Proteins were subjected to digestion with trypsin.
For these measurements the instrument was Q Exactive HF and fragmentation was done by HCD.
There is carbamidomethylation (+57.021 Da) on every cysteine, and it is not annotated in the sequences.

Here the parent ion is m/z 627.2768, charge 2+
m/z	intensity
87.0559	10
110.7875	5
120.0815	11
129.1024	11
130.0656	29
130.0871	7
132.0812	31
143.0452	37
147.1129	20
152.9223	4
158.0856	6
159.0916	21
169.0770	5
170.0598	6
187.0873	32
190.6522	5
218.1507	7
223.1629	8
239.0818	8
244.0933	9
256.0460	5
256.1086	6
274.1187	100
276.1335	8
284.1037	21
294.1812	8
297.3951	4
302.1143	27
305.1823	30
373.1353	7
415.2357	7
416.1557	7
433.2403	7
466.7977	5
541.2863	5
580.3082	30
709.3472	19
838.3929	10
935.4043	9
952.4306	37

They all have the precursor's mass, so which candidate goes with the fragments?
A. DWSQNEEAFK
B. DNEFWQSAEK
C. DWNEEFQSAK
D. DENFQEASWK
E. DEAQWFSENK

C - DWNEEFQSAK. Series b and y, matched ions: 4 for A, 1 for B, 10 for C, 1 for D and 1 for E.

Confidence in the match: 99%
Explained peaks: immonium N = 87.0559, immonium F = 120.0815, y1-H2O = 129.1024, y1-NH3 = 130.0871, y1 = 147.1129, immonium W = 159.0916, y2 = 218.1507, int(NE) = 244.0933, a2 = 274.1187, int(FQ) = 276.1335, b2-H2O = 284.1037, b2 = 302.1143, y3 = 305.1823, int(NEE) = 373.1353, y4-H2O = 415.2357, b3 = 416.1557, y4 = 433.2403, y5 = 580.3082, y6 = 709.3472, y7 = 838.3929, y8-NH3 = 935.4043, y8 = 952.4306